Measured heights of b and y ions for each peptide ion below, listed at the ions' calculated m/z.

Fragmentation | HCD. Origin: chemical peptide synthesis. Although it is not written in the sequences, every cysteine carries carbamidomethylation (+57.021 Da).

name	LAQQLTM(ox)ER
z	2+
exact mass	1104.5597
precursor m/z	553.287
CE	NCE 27
mass|Int.|Annotation
175.119|8|y_1
185.128|42|b_2
276.626|2|y_4^2+
304.162|13|y_2
313.187|32|b_3
333.168|8|y_5^2+
397.197|4|y_6^2+
441.246|23|b_4
451.197|27|y_3
461.227|54|y_7^2+
496.745|19|y_8^2+
552.245|100|y_4
554.330|11|b_5
655.377|2|b_6
665.329|68|y_5
793.387|73|y_6
802.413|1|b_7
921.446|25|y_7
931.455|1|b_8
992.483|11|y_8

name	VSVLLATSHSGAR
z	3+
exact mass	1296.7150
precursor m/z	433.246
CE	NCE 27
mass|Int.|Annotation
175.119|4|y_1
187.108|46|b_2
264.138|6|y_5^2+
286.176|8|b_3
303.178|5|y_3
307.654|8|y_6^2+
358.178|26|y_7^2+
390.210|15|y_4
393.696|56|y_8^2+
399.260|5|b_4
450.238|100|y_9^2+
498.280|3|b_10^2+
506.780|82|y_10^2+
527.268|18|y_5
556.315|43|y_11^2+
599.831|54|y_12^2+
614.300|28|y_6
715.348|51|y_7
786.385|72|y_8
899.469|35|y_9
1012.553|7|y_10

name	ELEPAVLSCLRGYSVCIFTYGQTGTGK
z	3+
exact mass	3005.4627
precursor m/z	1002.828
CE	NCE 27
mass|Int.|Annotation
147.113|2|y_1
204.134|5|y_2
243.134|28|b_2
305.182|3|y_3
362.203|7|y_4
372.177|14|b_3
463.251|7|y_5
530.259|3|y_10^2+
540.266|4|b_5
591.310|2|y_6
639.335|11|b_6
648.331|24|y_7
666.816|5|y_12^2+
752.419|5|b_7
788.395|2|b_14^2+
811.394|18|y_8
839.451|1|b_8
912.442|26|y_9
917.945|3|b_16^2+
947.959|5|y_17^2+
974.487|3|b_17^2+
1004.501|6|y_18^2+
1059.510|37|y_10
1084.517|11|y_19^2+
1128.033|44|y_20^2+
1172.595|10|y_11
1184.575|60|y_21^2+
1208.587|2|b_21^2+
1234.109|22|y_22^2+
1269.628|10|y_23^2+
1318.154|100|y_24^2+
1332.625|14|y_12
1382.675|11|y_25^2+
1431.694|3|y_13
1518.726|4|y_14
1575.784|2|b_14
1674.852|2|b_15
1834.883|1|b_16

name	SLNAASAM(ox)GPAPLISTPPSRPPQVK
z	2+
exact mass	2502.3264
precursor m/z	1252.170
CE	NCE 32
mass|Int.|Annotation
201.123|3|b_2
315.166|11|b_3
386.203|13|b_4
457.241|9|b_5
471.293|2|y_4
544.273|5|b_6
568.345|30|y_5
615.310|5|b_7
724.446|4|y_6
758.946|8|y_14^2+
762.345|7|b_8
811.478|1|y_7
819.367|4|b_9
842.991|3|y_16^2+
871.502|10|y_17^2+
908.531|9|y_8
945.019|5|y_18^2+
980.538|4|y_19^2+
1005.584|100|y_9
1024.054|5|y_20^2+
1065.554|2|b_22^2+
1095.091|2|y_22^2+
1106.632|18|y_10
1152.112|2|y_23^2+
1193.664|44|y_11
1197.593|3|b_13
1306.748|23|y_12
1310.677|4|b_14
1419.832|3|y_13
1516.885|44|y_14
1587.922|4|y_15
1684.974|20|y_16
1741.996|22|y_17
1889.031|3|y_18
1935.996|3|b_20

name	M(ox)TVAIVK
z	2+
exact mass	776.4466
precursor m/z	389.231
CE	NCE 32
mass|Int.|Annotation
147.113|54|y_1
246.181|70|y_2
249.090|15|b_2
265.189|8|y_5^2+
348.159|6|b_3
359.265|28|y_3
419.196|9|b_4
430.302|100|y_4
529.371|67|y_5
532.280|1|b_5
630.419|15|y_6

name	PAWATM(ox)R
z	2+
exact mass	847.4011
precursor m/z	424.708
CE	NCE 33
mass|Int.|Annotation
169.097|100|b_2
175.119|56|y_1
355.176|12|b_3
423.202|27|y_3
494.239|48|y_4
680.318|82|y_5
751.356|76|y_6

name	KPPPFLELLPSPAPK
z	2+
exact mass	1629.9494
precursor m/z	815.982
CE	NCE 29
mass|Int.|Annotation
147.113|4|y_1
226.155|21|b_2
244.166|50|y_2
315.203|1|y_3
323.208|2|b_3
412.255|13|y_4
499.287|1|y_5
596.340|20|y_6
654.882|7|y_12^2+
680.413|1|b_6
694.403|3|b_13^2+
703.408|84|y_13^2+
709.424|5|y_7
742.929|2|b_14^2+
751.935|100|y_14^2+
809.456|2|b_7
822.508|4|y_8
922.540|3|b_8
951.551|5|y_9
1035.624|13|b_9
1064.635|4|y_10
1132.677|1|b_10
1211.703|3|y_11
1219.708|7|b_11
1308.756|15|y_12
1387.798|20|b_13
1405.809|43|y_13
1502.862|2|y_14

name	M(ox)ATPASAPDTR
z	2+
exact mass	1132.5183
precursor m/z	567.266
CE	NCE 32
mass|Int.|Annotation
175.119|1|y_1
219.080|60|b_2
276.167|28|y_2
320.127|18|b_3
391.194|1|y_3
407.706|12|y_8^2+
458.230|4|y_9^2+
488.246|7|y_4
559.283|4|y_5
646.315|13|y_6
717.353|7|y_7
814.405|100|y_8
915.453|10|y_9
986.490|2|y_10

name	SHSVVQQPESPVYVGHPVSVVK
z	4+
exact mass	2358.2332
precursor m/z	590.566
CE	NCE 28
mass|Int.|Annotation
147.113|26|y_1
225.098|25|b_2
246.181|9|y_2
314.705|9|y_6^2+
319.666|41|b_6^2+
411.199|33|b_4
510.267|100|b_5
531.959|10|y_15^3+
542.811|9|y_10^2+
628.403|19|y_6
638.320|57|b_12^2+
638.326|57|b_6
640.872|23|y_12^2+
684.388|19|y_13^2+
766.384|32|b_7
797.435|52|y_15^2+
822.483|25|y_8
921.552|9|y_9
1084.615|20|y_10
1183.683|9|y_11

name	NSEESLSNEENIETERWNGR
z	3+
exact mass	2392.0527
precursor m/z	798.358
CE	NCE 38
mass|Int.|Annotation
175.119|100|y_1
202.082|67|b_2
331.125|36|b_3
459.731|26|y_7^2+
532.263|41|y_4
637.815|32|y_10^2+
702.337|37|y_11^2+
766.858|18|y_12^2+
823.880|31|y_13^2+
867.396|76|y_14^2+
923.938|47|y_15^2+
967.454|62|y_16^2+
1031.975|26|y_17^2+

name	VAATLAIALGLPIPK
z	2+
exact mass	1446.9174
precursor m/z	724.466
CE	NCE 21
mass|Int.|Annotation
147.113|2|y_1
171.113|6|b_2
242.150|6|b_3
244.166|100|y_2
343.198|10|b_4
454.302|55|y_4
456.282|20|b_5
527.319|24|b_6
567.386|36|y_5
603.895|3|y_12^2+
624.408|76|y_6
640.403|20|b_7
711.440|34|b_8
737.492|35|y_7
808.529|47|y_8
824.524|31|b_9
881.545|35|b_10
921.613|34|y_9
992.650|41|y_10
1091.682|4|b_12
1105.734|9|y_11
1204.766|16|b_13
1206.782|6|y_12
1277.819|5|y_13